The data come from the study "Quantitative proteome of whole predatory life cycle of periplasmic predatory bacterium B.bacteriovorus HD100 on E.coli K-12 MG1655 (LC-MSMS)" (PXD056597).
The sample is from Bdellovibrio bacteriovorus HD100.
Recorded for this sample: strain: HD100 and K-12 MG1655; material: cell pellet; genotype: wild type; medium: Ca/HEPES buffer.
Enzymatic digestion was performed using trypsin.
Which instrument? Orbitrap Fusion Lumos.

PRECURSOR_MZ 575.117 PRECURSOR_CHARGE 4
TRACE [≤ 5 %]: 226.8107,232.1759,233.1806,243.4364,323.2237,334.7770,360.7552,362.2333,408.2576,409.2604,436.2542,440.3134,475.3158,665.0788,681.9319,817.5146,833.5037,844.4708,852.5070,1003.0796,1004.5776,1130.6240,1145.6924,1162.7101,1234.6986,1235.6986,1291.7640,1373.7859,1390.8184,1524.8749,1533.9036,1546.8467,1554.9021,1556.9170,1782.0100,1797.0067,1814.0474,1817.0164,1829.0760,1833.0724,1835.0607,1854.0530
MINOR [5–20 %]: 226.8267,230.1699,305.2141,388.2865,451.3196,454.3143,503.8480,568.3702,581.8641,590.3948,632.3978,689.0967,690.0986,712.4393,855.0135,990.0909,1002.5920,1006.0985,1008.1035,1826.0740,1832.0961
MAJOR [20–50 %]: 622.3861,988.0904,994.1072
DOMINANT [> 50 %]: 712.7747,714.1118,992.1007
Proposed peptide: [TMTpro]-GIK[TMTpro]VEQVTNLRK[TMTpro]
Chance of being right: 0.99
Backbone bonds with an ion: 9 of 11
Protein: Large ribosomal subunit protein uL10 (rplJ, Q6MJ05)
Position in protein: 37-48
Protein's organism: Bdellovibrio bacteriovorus
Neutral mass: 2296.439 Da
Fragment ions:
451.32	y1
360.76	y3^2
1162.71	y7
581.86	y7^2
1291.76	y8
1390.82	y9
362.23	b1
475.32	b2
454.31	b3^2
503.85	b4^2
568.37	b5^2
632.40	b6^2
681.93	b7^2
590.39	y2-NH3
817.51	y4-NH3
409.26	y4-NH3^2
1145.69	y7-NH3
305.21	whole tag